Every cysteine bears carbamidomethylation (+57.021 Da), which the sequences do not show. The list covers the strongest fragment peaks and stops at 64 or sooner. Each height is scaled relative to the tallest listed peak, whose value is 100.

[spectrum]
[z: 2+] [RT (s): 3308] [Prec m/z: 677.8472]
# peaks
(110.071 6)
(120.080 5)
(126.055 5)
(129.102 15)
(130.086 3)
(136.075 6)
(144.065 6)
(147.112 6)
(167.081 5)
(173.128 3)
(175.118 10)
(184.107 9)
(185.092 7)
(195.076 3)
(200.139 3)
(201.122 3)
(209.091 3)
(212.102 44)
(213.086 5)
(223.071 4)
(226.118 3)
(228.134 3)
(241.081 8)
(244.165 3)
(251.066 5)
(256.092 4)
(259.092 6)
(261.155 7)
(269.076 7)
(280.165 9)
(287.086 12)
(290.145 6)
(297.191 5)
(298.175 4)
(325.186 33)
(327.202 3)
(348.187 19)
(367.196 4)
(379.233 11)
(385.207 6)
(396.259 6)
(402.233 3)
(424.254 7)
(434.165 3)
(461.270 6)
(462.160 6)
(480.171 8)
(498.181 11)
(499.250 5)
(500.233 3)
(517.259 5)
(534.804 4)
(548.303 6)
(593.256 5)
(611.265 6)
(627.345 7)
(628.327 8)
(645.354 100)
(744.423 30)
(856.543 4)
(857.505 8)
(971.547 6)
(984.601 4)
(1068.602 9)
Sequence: [+42.0106]-EDPNLVPSISNK (very high)
Molecular formula: C58H95N15O22
Intensity explained: 78%
From protein: Cytochrome c oxidase subunit 5B, mitochondrial (COX5B, P10606)
Residues: 75-86
Taxon: Homo sapiens
Residues whose order the peaks leave open: E1-D2
Matched peaks:
- 129.102: y1-18
- 130.086: y1-17
- 144.065: a1
- 147.112: y1
- 167.081: PS-18 internal
- 173.128: SI-28 internal
- 184.107: PN-28 internal
- 185.092: PS internal
- 200.139: NL-28 internal
- 201.122: SI internal
- 212.102: PN internal
- 213.086: DP internal
- 228.134: NL internal
- 259.092: a2
- 261.155: y2
- 269.076: b2-18
- 280.165: PSI-18 internal
- 287.086: b2
- 298.175: PSI internal
- 325.186: PNL internal
- 327.202: NLV internal
- 348.187: y3
- 385.207: PSIS internal
- 424.254: PNLV internal
- 461.270: y4
- 480.171: b4-18
- 498.181: b4
- 499.250: PSISN internal
- 534.804: y10(2+)
- 548.303: y5
- 593.256: b5-18
- 611.265: b5
- 627.345: y6-18
- 628.327: y6-17
- 645.354: y6
- 744.423: y7
- 857.505: y8
- 971.547: y9
- 1068.602: y10

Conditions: Origin (species): Homo sapiens. Conditions of this sample: clinical group: histologically normal; time: adult; material: heart; extract: SDS-PAGE gel protein fractionation; method: gel fractionation, LTQ Orbitrap Elite; fraction: 21. The proteins had been digested by trypsin. Ion dissociation was performed by HCD.